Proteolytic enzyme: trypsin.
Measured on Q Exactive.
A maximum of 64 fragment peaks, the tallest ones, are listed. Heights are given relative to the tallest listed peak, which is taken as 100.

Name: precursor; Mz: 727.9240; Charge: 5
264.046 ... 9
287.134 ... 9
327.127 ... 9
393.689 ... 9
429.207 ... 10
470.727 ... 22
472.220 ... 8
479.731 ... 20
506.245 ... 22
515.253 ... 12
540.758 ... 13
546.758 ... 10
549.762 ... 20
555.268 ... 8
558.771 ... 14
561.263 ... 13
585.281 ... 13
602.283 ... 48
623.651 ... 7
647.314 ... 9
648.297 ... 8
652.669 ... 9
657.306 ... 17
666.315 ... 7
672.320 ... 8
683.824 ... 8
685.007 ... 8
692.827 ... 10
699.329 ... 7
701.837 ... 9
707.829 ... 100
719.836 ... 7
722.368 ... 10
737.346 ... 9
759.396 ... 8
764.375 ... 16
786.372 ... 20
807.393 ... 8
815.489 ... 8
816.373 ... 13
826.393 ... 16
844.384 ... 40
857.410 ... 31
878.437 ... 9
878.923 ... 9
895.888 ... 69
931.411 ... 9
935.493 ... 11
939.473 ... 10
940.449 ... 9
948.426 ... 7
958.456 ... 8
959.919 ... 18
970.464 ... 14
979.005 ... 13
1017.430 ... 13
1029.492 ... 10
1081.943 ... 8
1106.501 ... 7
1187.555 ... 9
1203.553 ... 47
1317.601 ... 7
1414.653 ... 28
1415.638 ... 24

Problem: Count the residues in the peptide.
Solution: Number of residues: 37.

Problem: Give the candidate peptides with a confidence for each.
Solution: SSERTPGAATASASGAAEDGACGCLPNPGTFEECHRK (prob. 99%)

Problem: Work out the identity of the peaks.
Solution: 264.05 [internal CGC]; 287.13 [internal ASGA]; 393.69 [b8^2]; 429.21 [b9^2]; 470.73 [b10-18^2]; 472.22 [y12^3]; 479.73 [b10^2]; 506.25 [b11-18^2]; 515.25 [b11^2]; 549.76 [b12-18^2]; 558.77 [b12^2]; 561.26 [b5]; 585.28 [b13-18^2]; 602.28 [y10^2]; 657.31 [b15-18^2]; 666.32 [b15^2]; 672.32 [y5]; 692.83 [b16-18^2]; 701.84 [b16^2]; 707.83 [y12^2]; 737.35 [b17^2]; 764.38 [y13^2]; 786.37 [b8]; 844.38 [y15^2]; 857.41 [b9]; 895.89 [y16^2]; 931.41 [y17^2]; 940.45 [b10-18]; 948.43 [y7]; 958.46 [b10]; 959.92 [y18^2]; 1017.43 [y19^2]; 1029.49 [b11]; 1081.94 [y20^2]; 1106.50 [y9]; 1187.56 [b13]; 1203.55 [y10]; 1317.60 [y11]; 1414.65 [y12]

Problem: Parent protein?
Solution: Mitochondrial import receptor subunit TOM40 homolog (TOMM40, O96008, Homo sapiens), residues 53 to 89.